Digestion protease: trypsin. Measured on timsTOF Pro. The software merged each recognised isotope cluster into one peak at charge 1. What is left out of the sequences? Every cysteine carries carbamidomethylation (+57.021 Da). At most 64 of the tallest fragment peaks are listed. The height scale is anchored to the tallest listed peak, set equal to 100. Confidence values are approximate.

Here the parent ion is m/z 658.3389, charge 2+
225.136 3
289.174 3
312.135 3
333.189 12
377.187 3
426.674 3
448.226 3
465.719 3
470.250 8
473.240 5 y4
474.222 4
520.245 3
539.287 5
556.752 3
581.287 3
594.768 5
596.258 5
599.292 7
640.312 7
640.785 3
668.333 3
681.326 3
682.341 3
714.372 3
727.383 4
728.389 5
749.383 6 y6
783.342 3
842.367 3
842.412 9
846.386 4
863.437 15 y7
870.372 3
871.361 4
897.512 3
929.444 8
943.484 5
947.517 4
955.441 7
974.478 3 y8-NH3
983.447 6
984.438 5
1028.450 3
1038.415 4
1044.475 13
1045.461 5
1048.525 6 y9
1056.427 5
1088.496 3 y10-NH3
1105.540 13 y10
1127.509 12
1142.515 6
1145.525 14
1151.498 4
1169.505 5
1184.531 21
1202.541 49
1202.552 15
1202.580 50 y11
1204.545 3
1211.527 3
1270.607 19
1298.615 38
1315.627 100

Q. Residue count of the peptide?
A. The peptide is 12 residues long.

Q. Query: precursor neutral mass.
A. (m/z − 1.00728) × 2 = 1314.663 Da.

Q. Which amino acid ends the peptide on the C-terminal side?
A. Arginine, written R.

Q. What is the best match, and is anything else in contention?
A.
  IPGGQNIYSNPR	0.99